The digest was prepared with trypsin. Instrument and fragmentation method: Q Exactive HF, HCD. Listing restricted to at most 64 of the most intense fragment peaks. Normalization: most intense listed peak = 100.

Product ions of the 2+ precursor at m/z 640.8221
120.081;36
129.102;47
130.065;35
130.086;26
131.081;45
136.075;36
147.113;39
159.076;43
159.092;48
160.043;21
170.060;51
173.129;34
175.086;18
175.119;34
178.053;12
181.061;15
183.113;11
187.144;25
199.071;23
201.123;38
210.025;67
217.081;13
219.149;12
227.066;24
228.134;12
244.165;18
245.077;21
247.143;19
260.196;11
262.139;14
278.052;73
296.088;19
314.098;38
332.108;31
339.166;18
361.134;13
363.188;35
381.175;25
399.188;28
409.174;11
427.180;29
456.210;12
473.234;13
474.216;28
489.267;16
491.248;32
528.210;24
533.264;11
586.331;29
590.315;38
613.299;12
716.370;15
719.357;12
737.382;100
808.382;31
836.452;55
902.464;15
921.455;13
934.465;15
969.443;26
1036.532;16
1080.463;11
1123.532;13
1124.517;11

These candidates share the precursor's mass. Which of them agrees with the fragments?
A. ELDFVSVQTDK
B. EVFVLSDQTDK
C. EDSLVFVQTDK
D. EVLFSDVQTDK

Answer: C

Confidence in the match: 0.99
Annotated peaks:
- 147.113: y1+
- 262.139: y2+
- 363.188: y3+
- 491.248: y4+
- 590.315: y5+
- 737.382: y6+
- 836.452: y7+
- 245.077: b2+
- 332.108: b3+
- 129.102: y1-H2O+
- 130.086: y1-NH3+
- 473.234: y4-H2O+
- 474.216: y4-NH3+
- 227.066: b2-H2O+
- 314.098: b3-H2O+
- 427.180: b4-H2O+
- 217.081: a2+
- 120.081: immonium F